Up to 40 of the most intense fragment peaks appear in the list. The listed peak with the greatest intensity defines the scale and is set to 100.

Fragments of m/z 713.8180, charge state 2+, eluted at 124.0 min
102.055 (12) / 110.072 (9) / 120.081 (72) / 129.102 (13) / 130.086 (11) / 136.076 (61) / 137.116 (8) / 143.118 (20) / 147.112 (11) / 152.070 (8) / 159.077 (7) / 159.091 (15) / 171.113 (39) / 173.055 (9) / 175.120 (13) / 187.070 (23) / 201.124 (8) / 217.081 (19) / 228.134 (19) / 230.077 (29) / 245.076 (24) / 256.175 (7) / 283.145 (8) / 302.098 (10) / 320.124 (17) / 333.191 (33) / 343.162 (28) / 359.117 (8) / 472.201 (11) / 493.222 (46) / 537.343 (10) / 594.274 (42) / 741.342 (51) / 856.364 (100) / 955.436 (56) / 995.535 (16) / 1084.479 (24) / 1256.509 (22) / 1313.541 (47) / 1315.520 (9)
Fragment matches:
Imm-E: 102.055
Imm-F: 120.081
y1-H2O+: 129.102
y1-NH3+: 130.086
a2+: 143.118
y1+: 147.112
Imm-W: 159.091
b2+: 171.113
int GD: 173.055
int DE-CO: 217.081
b3+: 228.134
int GGD: 230.077
int DE: 245.076
int GDE: 302.098
y2+: 333.191
b4+: 343.162
int GGDE: 359.117
b5+: 472.201
y3+: 493.222
y4+: 594.274
y5+: 741.342
y6+: 856.364
y7+: 955.436
y8+: 1084.479
y10+: 1256.509
y11+: 1313.541
Call: LGGDEVDFTC[Carbamidomethyl]WK (confident)
PTMs: carbamidomethylation on C10
Monoisotopic mass: 1425.6235 Da
Error: -1.4 ppm
Intensity explained: 79%
Protein match: Beta-hexosaminidase subunit alpha (HEXA, P06865)
Protein positions: 319-330
Protein's organism: Homo sapiens
Neutral mass: 1425.621 Da
Stretches of unproven order: none

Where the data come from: Origin (species): Homo sapiens. Experimental condition: material: FFPE prostate tissue; extract: whole cell protein extract; method: super-SILAC spike-in, SAX fractionation, Q Exactive. Dissociation method: HCD.